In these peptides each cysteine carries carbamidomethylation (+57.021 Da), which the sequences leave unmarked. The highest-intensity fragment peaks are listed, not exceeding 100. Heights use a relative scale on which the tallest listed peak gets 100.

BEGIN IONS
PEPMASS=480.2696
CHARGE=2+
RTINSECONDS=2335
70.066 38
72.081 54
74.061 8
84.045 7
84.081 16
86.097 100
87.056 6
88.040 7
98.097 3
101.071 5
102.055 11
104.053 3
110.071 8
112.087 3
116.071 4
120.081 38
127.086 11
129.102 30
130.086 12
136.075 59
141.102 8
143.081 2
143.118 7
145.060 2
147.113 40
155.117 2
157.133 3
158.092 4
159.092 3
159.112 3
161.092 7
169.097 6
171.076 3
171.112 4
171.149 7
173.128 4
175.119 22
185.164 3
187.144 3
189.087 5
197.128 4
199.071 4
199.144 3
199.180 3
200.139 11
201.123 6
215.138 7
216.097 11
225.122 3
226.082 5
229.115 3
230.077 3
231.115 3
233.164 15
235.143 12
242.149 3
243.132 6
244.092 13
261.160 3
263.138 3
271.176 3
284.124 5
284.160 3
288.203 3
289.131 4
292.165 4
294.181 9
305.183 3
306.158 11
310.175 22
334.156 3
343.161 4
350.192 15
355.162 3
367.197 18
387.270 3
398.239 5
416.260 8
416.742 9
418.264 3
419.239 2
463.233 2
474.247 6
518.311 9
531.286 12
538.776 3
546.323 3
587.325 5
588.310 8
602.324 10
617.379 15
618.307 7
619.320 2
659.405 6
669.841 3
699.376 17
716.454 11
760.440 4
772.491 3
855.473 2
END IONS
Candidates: {"NEVVMVLR": "99%"}
Molecular formula: C41H74N12O12S; Precursor mass error: -2.4 ppm; Cleavages seen: 6 of 7; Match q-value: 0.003; Source protein: S1 motif domain-containing protein (PTTT1_LOCUS52902, A0A8J9X8M4); Location: 84-91; Observed mass: 958.525 Da; Order not fixed by the main ion series: N1-E2
Labelled peaks: 86.097 [Imm-L/I], 72.081 [Imm-V], 175.119 [y1], 617.379 [y5], 244.092 [b2], 716.454 [y6], 102.055 [Imm-E], 216.097 [a2], 518.311 [y4], 84.045 [Imm-E-H2O], 87.056 [a1], 226.082 [b2-H2O], 158.092 [y1-NH3], 343.161 [b3], 288.203 [y2], 112.087 [Imm-R-NH3], 104.053 [Imm-M], 271.176 [y2-NH3], 387.270 [y3]
Probably co-isolated: LFPADAVAR (2+), giving 261.160 [b2], 416.260 [y4], 531.286 [y5], 602.324 [y6], 699.376 [y7]

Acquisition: The sample material stems from Phaeodactylum tricornutum. Sample conditions: material: cells. The protein sample was treated with trypsin for digestion. Analysis was carried out on Q Exactive Plus.